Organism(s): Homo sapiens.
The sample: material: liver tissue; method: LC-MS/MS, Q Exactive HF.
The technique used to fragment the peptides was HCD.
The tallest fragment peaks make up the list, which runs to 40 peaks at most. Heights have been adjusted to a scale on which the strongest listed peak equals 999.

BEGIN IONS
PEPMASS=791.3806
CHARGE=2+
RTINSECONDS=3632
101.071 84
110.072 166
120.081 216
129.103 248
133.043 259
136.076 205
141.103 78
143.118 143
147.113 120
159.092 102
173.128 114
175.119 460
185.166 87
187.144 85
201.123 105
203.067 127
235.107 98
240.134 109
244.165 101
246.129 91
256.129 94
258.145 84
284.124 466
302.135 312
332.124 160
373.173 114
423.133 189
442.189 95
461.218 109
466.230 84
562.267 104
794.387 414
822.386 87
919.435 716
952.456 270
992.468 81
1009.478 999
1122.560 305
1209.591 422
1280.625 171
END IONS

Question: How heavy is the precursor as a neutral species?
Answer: Taking the proton mass 1.00728 off the m/z and then multiplying by 2 gives 1580.747 Da.

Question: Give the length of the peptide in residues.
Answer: Peptide length = 15 residues.

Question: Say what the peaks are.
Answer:
* 175.119 = y1 +R
* 794.387 = y6
* 952.456 = y8 +GT
* 1009.478 = y9 +G
* 1122.560 = y10 +L
* 1209.591 = y11 +S
* 1280.625 = y12 +A
* 203.067 = b2 +DS
* 302.135 = b3 +V
* 373.173 = b4 +A
* 284.124 = b3-H2O
* 442.189 = b5-H2O
* 173.128 = internal-SL-CO
* 201.123 = internal-SL
* 240.134 = internal-SVA-H2O
* 256.129 = internal-GTP
* 258.145 = internal-SVA
* 136.076 = imm. Y

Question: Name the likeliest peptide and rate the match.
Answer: DSVASLGGTPLYMDR (99%)

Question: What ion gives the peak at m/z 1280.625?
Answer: You are looking at y12 at m/z 1280.625, which corresponds to the last 12 residues (ASLGGTPLYMDR), charge 1+.